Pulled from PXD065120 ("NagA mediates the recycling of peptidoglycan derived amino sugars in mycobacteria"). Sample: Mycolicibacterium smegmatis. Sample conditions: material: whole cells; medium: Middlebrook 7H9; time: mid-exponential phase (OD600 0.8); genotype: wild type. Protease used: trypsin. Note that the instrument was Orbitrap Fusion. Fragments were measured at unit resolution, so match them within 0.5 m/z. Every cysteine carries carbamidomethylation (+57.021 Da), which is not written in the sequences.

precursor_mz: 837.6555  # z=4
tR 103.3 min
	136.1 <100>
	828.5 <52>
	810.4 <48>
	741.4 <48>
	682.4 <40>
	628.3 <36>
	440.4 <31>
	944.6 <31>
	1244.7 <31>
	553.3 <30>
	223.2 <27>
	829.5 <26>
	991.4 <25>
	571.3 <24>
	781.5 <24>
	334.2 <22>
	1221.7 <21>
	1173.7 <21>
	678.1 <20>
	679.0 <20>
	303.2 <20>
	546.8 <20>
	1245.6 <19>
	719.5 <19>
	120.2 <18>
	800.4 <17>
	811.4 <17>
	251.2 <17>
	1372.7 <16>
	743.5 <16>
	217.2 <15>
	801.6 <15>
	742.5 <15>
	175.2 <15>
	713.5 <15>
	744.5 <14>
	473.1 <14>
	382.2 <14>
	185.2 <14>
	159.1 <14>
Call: RLEGDGISYTEFSYMLLQANDYVELHQR 99%
Formula: C148H223N39O48S | Calculated monoisotopic mass: 3346.5928 Da | Intensity explained: 68% | Backbone bonds with an ion: 16 of 27 | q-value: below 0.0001
Ion assignments: [(175.2, "y1"), (303.2, "y2"), (440.4, "y3"), (682.4, "y5"), (781.5, "y6"), (944.6, "y7"), (473.1, "y7^2+"), (1173.7, "y9"), (1244.7, "y10"), (1372.7, "y11"), (743.5, "y12^2+"), (571.3, "b5"), (628.3, "b6"), (741.4, "b7"), (828.5, "b8"), (546.8, "b10^2+"), (1221.7, "b11"), (713.5, "a7"), (553.3, "y4 or b5-H2O"), (120.2, "imm(F)"), (136.1, "imm(Y)"), (742.5, "b7 13C"), (829.5, "b8 13C"), (1245.6, "y10 13C")]